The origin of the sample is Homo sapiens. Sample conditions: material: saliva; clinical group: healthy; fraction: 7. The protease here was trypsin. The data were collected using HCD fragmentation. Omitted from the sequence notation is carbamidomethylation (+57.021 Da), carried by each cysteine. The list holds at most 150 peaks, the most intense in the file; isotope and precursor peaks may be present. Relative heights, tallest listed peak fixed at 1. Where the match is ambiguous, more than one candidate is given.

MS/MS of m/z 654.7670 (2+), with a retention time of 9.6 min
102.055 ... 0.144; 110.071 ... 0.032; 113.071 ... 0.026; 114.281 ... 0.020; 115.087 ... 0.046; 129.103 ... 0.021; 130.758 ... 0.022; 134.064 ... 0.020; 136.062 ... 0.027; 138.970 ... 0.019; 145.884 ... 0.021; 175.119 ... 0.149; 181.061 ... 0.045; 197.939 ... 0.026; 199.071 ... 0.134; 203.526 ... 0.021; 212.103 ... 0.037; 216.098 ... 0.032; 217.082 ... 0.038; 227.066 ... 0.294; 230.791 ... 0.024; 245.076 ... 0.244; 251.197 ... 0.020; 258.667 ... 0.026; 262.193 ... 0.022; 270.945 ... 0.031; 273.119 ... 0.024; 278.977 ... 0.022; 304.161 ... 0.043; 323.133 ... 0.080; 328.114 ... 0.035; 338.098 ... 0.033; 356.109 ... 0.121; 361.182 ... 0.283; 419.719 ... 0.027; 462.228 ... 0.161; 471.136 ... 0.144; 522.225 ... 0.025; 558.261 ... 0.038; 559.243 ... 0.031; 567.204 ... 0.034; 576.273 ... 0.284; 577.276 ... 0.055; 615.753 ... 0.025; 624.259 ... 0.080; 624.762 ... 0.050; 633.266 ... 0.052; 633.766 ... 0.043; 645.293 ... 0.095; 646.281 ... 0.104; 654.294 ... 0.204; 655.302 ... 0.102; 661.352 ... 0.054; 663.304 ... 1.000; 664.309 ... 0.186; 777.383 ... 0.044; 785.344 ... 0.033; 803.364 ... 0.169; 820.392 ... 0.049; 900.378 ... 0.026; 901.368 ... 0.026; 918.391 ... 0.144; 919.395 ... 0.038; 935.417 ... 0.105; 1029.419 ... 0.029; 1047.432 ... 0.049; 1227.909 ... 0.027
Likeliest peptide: EDEDR[Deamidated]SNTGER (very strong)
Mods: citrullination on R5 | Intensity explained: 70%
Matched peaks: 663.304: y6, 227.066: b2-H2O, 576.273: y5, 361.182: y3, 245.076: b2, 664.309: y6 13C, 803.364: y7-NH3, 462.228: y4, 175.119: y1, 102.055: a1, 471.136: b4-H2O, 918.391: y8-NH3, 356.109: b3-H2O, 935.417: y8, 646.281: y6-NH3, 645.293: y6-H2O, 577.276: y5 13C, 820.392: y7, 1047.432: y9-NH3, 304.161: y2, 217.082: a2, 558.261: y5-H2O, 919.395: y8-NH3 13C, 216.098: int. NT, 559.243: y5-NH3, 273.119: int. DR[Deamidated]